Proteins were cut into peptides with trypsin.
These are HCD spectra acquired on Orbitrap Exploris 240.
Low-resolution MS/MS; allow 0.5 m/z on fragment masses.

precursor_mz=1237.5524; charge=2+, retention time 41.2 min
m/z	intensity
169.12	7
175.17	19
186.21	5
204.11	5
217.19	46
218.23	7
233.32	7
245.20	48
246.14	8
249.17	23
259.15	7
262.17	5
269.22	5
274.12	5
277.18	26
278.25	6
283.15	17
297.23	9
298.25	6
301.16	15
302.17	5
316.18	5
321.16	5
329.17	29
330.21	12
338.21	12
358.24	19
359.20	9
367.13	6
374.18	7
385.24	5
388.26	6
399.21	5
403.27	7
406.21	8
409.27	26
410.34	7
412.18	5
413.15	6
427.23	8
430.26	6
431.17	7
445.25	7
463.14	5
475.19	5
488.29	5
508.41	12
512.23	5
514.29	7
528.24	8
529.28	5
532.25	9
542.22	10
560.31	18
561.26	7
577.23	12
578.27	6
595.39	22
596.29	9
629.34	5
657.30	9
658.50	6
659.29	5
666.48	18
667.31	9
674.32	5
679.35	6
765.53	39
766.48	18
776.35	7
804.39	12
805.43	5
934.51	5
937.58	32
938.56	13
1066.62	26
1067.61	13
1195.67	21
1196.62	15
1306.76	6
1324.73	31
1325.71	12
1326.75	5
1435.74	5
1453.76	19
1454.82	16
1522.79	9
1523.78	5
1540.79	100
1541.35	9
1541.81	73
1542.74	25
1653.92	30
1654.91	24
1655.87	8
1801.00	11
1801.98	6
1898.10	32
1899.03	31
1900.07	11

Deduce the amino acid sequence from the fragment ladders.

Precursor m/z = 1237.5524, charge = 2+, neutral mass = 2473.090 Da.

y ions, from the C-terminus, starting at water plus a proton (19.018):
y1 175.17: +156.15 = R
y2 338.21: +163.04 = Y
y3 409.27: +71.06 = A
y4 508.41: +99.14 = V
y5 595.39: +86.98 = S
y6 666.48: +71.09 = A
y7 765.53: +99.05 = V
y9 937.58: +172.05 = a mass that would fit A + T, or D + G
y10 1066.62: +129.04 = E
y11 1195.67: +129.05 = E
y12 1324.73: +129.06 = E
y13 1453.76: +129.03 = E
y14 1540.79: +87.03 = S
y15 1653.92: +113.13 = L/I
y16 1801.00: +147.08 = F
y17 1898.10: +97.10 = P
The last y ion falls 576.00 short of MH+, which corresponds to an unresolved gap

The b ladder begins at 1.007 (a proton) and is read from the N-terminus:
b2 277.18: +276.17 = a mass that would fit E + F, or E + M(+15.99), or L/I + Y
b3 406.21: +129.03 = E
b4 463.14: +56.93 = G
b5 577.23: +114.09 = N
b6 674.32: +97.09 = P
b8 934.51: +260.19 = a mass that would fit E + M, or F + L/I, or L/I + M(+15.99), or P + Y

Together the steps give <gap 276.17>EGNPFLSEEEE<gap 172.05>VASVAYR, with each open stretch written as its mass. Mass does not tell L from I, so L stands for either.

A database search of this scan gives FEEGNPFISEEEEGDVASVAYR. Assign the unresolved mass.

276.17 Da is FE, whose residues add up to 276.111.
172.05 Da is GD, whose residues add up to 172.048.
Peptide mass: 2473.092 Da (calculated).

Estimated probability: 99%
Labelled peaks:
y1: 175.17
a2: 249.17
b2-H2O: 259.15
b2: 277.18
y2-NH3: 321.16
y2: 338.21
b3-H2O: 388.26
b3: 406.21
y3: 409.27
y3 isotope: 410.34
b4-H2O: 445.25
b4: 463.14
y4: 508.41
b5-NH3: 560.31
b5-NH3 isotope: 561.26
b5: 577.23
y5: 595.39
y5 isotope: 596.29
b6-NH3: 657.30
y6: 666.48
y6 isotope: 667.31
b6: 674.32
y7: 765.53
y7 isotope: 766.48
b7-NH3: 804.39
b7-NH3 isotope: 805.43
b8: 934.51
y9: 937.58
y9 isotope: 938.56
y10: 1066.62
y10 isotope: 1067.61
y11: 1195.67
y11 isotope: 1196.62
y12-H2O: 1306.76
y12: 1324.73
y12 isotope: 1325.71
y13-H2O: 1435.74
y13: 1453.76
y13 isotope: 1454.82
y14-H2O: 1522.79
y14: 1540.79
y15: 1653.92
y15 isotope: 1654.91
y16: 1801.00
y16 isotope: 1801.98
y17: 1898.10
y17 isotope: 1899.03